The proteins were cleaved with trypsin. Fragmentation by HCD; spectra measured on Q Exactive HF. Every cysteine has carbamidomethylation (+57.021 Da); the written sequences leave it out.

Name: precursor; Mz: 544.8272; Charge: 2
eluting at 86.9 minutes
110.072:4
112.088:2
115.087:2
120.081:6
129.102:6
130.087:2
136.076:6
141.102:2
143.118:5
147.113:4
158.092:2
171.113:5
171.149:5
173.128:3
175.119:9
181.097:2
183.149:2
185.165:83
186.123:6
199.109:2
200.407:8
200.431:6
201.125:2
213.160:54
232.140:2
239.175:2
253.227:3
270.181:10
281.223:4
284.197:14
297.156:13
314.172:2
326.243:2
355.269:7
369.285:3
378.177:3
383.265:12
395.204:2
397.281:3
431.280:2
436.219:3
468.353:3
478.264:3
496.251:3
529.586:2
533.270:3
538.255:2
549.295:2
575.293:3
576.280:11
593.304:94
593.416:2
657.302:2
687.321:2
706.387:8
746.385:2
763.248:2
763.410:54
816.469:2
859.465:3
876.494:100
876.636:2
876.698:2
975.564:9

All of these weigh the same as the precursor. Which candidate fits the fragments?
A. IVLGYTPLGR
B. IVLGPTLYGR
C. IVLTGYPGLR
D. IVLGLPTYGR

Answer: D

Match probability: 0.98
Fragment assignments:
112.088: imm(R-NH3)
136.076: imm(Y)
143.118: LG-CO internal
158.092: y1-NH3
171.113: LG internal
175.119: y1
181.097: PT-H2O internal
185.165: a2
199.109: PT internal
213.160: b2
232.140: y2
270.181: VLG internal
284.197: LGL internal
297.156: y5(2+)
326.243: b3
355.269: a4
378.177: y3-NH3
383.265: b4
395.204: y3
496.251: y4
575.293: y5-H2O
576.280: y5-NH3
593.304: y5
706.387: y6
746.385: y7-NH3
763.410: y7
859.465: y8-NH3
876.494: y8
975.564: y9